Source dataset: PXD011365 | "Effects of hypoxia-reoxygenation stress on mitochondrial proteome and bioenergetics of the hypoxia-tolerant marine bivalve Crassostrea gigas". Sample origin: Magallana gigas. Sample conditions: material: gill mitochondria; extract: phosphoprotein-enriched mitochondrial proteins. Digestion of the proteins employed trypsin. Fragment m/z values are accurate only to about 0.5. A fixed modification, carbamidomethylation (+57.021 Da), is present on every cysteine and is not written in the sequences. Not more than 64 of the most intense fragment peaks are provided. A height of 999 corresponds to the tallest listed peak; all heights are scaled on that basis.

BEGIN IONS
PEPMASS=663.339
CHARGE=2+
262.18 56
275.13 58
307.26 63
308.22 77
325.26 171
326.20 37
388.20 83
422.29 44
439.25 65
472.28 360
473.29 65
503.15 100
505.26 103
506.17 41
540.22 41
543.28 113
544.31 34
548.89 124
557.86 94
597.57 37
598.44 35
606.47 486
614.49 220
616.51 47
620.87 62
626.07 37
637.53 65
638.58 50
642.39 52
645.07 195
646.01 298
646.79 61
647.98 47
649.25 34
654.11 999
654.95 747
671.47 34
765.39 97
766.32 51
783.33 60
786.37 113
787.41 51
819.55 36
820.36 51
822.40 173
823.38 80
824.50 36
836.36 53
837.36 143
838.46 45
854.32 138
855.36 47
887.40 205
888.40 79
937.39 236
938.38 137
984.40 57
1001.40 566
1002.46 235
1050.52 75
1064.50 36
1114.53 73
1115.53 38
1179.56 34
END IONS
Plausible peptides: {"NPINTDQAPIDK": "99%"}
Formula: C56H92N16O21 | Monoisotopic mass: 1324.6623 Da | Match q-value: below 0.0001 | Protein's organism: Magallana gigas | Precursor neutral mass: 1324.663 Da | Residues the ladder does not order: P9-I10
Fragment matches: y2 262.18, b3-H2O 307.26, b3-NH3 308.22, b3 325.26, b4-NH3 422.29, b4 439.25, y4 472.28, y4 iso1 473.29, b5 540.22, y5 543.28, y5 iso1 544.31, y10-H2O^2 548.89, y10^2 557.86, y11^2 606.47, p-H2O^2 654.11, y6 671.47, b7-H2O 765.39, b7 783.33, y7 786.37, y7 iso1 787.41, b8-H2O 836.36, b8-NH3 837.36, b8-NH3 iso1 838.46, b8 854.32, b8 iso1 855.36, y8 887.40, y8 iso1 888.40, y9-NH3 984.40, y9 1001.40, y9 iso1 1002.46, b10 1064.50, y10 1114.53, y10 iso1 1115.53, b11 1179.56